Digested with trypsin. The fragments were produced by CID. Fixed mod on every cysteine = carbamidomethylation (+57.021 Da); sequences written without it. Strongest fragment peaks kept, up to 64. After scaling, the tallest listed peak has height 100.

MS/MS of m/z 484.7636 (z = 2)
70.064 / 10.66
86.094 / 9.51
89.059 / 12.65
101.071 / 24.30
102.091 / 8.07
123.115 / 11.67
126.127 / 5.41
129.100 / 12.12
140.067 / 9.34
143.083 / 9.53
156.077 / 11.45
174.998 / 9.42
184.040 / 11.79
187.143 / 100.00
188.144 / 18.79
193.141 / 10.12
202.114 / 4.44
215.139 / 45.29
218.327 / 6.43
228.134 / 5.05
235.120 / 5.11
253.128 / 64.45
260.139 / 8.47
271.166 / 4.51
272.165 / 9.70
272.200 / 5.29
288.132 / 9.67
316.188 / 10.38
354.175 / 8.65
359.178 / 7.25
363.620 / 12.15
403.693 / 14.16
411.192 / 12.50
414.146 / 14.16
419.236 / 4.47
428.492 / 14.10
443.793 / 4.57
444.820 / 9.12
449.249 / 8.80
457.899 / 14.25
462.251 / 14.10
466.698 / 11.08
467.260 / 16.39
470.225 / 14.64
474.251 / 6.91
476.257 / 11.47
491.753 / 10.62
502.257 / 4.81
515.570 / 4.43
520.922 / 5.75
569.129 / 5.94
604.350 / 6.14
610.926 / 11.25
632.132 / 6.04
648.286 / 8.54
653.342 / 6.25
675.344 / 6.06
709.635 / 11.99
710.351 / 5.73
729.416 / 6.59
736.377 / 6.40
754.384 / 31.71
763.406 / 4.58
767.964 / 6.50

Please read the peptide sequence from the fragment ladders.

The precursor m/z of 484.7636 at charge 2+ translates to a neutral mass of 967.513 Da.

y ladder as read from the C-terminus, with water plus a proton (19.018) as the base:
y1 156.077: +137.059 = H
y2 253.128: +97.051 = P
y3 354.175: +101.047 = T
y4 467.260: +113.085 = L/I
y5 653.342: +186.082 = W
y6 754.384: +101.042 = T
Last y ion to whole peptide (MH+): 214.14 = a gap that fits L/I + T (order open)

b ladder as read from the N-terminus, with a proton (1.007) as the base:
b2 215.139: +214.132 = a gap that fits L/I + T (order open)
b3 316.188: +101.049 = T
b4 502.257: +186.069 = W

Putting the steps together: (214.132 Da)TWLTPH. This is not a full sequence. Read L as L or I.

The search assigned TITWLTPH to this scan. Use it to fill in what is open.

214.132 Da is TI, whose residues add up to 214.132.
Peptide mass: 967.513 Da (calculated).

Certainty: secure, 99%
Ions assigned:
mz,ion
187.143,a2
253.128,y2
215.139,b2
754.384,y6
467.260,y4
476.257,p-NH3 2+
156.077,y1
70.064,Imm-P
316.188,b3
288.132,internal TW
86.094,Imm-L/I
449.249,y4-H2O
354.175,y3
260.139,internal TW-CO
736.377,y6-H2O
653.342,y5
235.120,y2-H2O
502.257,b4